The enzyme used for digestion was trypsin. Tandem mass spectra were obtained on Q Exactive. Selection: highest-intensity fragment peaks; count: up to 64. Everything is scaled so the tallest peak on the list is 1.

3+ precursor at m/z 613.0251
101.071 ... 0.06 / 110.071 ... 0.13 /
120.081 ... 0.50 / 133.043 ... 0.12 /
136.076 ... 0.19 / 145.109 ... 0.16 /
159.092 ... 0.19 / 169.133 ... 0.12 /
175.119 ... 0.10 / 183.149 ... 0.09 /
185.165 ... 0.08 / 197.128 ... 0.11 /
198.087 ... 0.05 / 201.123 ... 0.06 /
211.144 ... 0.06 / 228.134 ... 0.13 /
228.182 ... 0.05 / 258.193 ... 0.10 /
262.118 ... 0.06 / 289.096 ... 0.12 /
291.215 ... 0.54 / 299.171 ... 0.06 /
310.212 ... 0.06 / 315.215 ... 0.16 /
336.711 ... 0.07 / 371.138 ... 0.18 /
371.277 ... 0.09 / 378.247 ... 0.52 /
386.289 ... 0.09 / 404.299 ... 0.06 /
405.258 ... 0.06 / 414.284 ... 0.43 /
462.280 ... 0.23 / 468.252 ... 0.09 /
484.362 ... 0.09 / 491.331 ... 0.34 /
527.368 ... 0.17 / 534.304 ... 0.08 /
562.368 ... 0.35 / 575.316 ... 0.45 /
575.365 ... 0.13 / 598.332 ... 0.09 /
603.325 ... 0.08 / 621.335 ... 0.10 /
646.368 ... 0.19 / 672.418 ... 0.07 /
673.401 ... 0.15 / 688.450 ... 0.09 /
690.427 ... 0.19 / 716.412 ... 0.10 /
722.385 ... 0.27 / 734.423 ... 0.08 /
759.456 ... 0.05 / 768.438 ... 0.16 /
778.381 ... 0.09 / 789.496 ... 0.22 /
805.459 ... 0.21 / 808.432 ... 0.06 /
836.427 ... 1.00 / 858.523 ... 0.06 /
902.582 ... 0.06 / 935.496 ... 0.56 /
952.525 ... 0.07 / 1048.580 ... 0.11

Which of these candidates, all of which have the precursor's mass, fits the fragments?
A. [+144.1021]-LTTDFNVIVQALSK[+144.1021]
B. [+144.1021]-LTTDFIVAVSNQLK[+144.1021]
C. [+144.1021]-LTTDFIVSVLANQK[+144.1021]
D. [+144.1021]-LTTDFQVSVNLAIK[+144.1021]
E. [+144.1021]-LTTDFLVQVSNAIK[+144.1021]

[+144.1021]-LTTDFNVIVQALSK[+144.1021] (A).

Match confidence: 99%
Assignments: 291.215 y1, 378.247 y2, 491.331 y3, 562.368 y4, 690.427 y5, 789.496 y6, 902.582 y7, 258.193 b1, 575.316 b4, 722.385 b5, 836.427 b6, 935.496 b7, 1048.580 b8, 672.418 y5-H2O, 673.401 y5-NH3, 336.711 y5-H2O(2+), 808.432 a6, 201.123 int(LS), 228.134 int(VQ), 262.118 int(FN), 299.171 int(VQA), 101.071 imm. Q, 120.081 imm. F, 145.109 whole tag